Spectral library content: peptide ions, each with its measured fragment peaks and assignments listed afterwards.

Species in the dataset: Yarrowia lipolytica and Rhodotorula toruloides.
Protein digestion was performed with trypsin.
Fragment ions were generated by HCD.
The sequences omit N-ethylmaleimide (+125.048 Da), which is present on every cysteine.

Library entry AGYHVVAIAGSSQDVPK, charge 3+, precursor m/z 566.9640
110.07	29	immonium H
115.09	17	?
120.08	43	?
129.10	24	y1-H2O
130.09	14	y1-NH3
136.07	100	immonium Y
143.08	19	?
147.11	24	y1
157.13	13	?
175.12	16	?
178.31	25	?
185.16	43	?
187.14	16	?
207.11	23	?
213.16	18	?
214.12	12	?
231.10	17	?
235.11	14	?
244.16	47	y2
250.12	18	?
360.21	13	?
392.22	15	?
481.29	17	?
509.76	16	?
518.79	17	?
528.26	15	b5
528.58	12	?
529.34	14	?
549.26	22	?
552.31	21	?
557.30	40	?
586.32	23	y5
627.32	24	b6
642.87	16	?
649.82	18	?
662.83	13	?
667.08	14	?
667.33	13	?
672.31	20	?
673.34	23	y6
678.30	19	?
690.33	16	?
698.36	89	b7
707.83	14	?
718.01	20	?
718.34	15	?
718.85	19	?
744.87	14	?
751.04	17	?
753.35	13	?
754.35	16	?
760.39	13	?
777.93	13	?
778.43	18	?
791.39	33	?
811.44	53	b8
817.40	55	y8
830.47	14	?
831.48	26	?
832.08	14	?
855.37	29	?
873.46	14	?
888.44	45	y9
920.43	47	?
Posterior probability: 99%

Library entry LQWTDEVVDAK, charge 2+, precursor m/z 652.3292
110.05	2	?
118.05	4	?
118.06	2	?
125.12	1	?
129.10	2	y1-H2O
130.09	2	y1-NH3
131.12	17	?
134.49	1	?
146.15	2	?
147.11	3	y1
149.07	2	?
159.09	4	immonium W
164.99	2	?
178.31	4	?
194.70	2	?
197.13	3	?
208.10	3	?
214.15	2	a2
215.14	9	?
218.15	5	y2
225.12	15	b2-NH3
242.12	3	?
242.15	40	b2
243.13	6	?
258.11	3	?
296.16	4	?
314.17	3	int. VVD
333.18	9	y3
367.20	5	?
396.22	2	?
428.23	5	b3
432.24	6	y4
482.22	6	?
531.32	4	y5
531.76	4	y9 2+
537.29	6	?
586.78	10	y10-H2O 2+
595.78	3	y10 2+
631.28	4	?
634.31	3	?
660.35	6	y6
705.34	13	?
730.34	3	?
775.38	10	y7
804.41	9	?
845.36	3	?
876.43	28	y8
919.44	14	?
990.47	11	?
1044.50	6	y9-H2O
1061.51	11	?
1062.51	100	y9
1062.77	3	?
1173.55	8	y10-NH3
Posterior probability: 99%